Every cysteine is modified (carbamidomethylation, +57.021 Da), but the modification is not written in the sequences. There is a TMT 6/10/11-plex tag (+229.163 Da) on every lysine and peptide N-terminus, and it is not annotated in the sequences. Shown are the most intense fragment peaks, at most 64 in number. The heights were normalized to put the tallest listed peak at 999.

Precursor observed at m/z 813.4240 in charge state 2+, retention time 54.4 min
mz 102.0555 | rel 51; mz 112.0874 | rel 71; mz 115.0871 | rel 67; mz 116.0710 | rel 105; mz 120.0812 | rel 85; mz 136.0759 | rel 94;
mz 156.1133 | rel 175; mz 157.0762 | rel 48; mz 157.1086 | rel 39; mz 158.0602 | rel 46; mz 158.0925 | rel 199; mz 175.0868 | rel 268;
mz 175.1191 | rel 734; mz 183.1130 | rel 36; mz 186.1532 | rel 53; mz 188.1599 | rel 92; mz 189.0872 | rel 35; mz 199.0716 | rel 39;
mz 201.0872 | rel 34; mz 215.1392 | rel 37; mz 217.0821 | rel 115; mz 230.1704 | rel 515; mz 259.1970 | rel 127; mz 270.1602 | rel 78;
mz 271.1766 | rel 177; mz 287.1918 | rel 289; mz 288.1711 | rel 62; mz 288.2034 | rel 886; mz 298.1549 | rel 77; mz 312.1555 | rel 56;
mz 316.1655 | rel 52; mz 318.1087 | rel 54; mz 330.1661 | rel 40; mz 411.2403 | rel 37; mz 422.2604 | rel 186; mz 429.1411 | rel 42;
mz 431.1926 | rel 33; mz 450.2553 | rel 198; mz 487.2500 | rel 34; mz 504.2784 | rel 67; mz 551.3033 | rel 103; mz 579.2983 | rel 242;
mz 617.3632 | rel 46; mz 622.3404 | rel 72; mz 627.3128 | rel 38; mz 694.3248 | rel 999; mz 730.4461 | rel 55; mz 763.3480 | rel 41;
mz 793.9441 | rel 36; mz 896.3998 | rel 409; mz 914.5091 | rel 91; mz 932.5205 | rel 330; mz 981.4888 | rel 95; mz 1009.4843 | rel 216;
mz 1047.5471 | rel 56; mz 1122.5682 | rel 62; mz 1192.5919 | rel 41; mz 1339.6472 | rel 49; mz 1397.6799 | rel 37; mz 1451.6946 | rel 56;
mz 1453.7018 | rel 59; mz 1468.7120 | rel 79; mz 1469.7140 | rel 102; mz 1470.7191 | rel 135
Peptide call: GYEDW(+15.99)LLSEIR
ID confidence: 0.90
Chemical formula: C71[13C]4H113N16[15N]O23; Precursor error: +2.1 ppm; Bond coverage: 9 of 10; Protein: Alpha-actinin-3 (Actn3, O88990); Residues: 390-400; Taxon: Mus musculus; Neutral mass: 1624.833 Da
Annotation:
immonium E	102.0555
immonium R-NH3	112.0874
immonium Y	136.0759
y1-H2O	157.1086
y1-NH3	158.0925
y1	175.1191
internal-SE-CO	189.0872
internal-SE-H2O	199.0716
internal-SE	217.0821
whole tag	230.1704
a1	259.1970
y2-NH3	271.1766
b1	287.1918
internal-W(+15.99)L-CO	288.1711
y2	288.2034
internal-LSE-H2O	312.1555
internal-W(+15.99)L	316.1655
internal-DW(+15.99)	318.1087
internal-LSE	330.1661
a2	422.2604
internal-DW(+15.99)L	431.1926
b2	450.2553
y4-NH3	487.2500
y4	504.2784
a3	551.3033
b3	579.2983
y5	617.3632
b4	694.3248
y6	730.4461
b5	896.3998
y7-H2O	914.5091
y7	932.5205
a6	981.4888
b6	1009.4843
y8	1047.5471
b7	1122.5682
y10	1339.6472

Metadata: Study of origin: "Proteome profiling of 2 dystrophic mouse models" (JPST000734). This one is from Mus musculus. The sample: strain: C57BL/6 background; material: tibialis anterior muscle; health: mixed: healthy and Duchenne muscular dystrophy models; multiplexed genotypes: wild type, mdx, mdx52 (3 mice each); fraction: IEF fraction 18. Proteins were proteolysed with trypsin. Fragmentation: HCD; instrument: Q Exactive.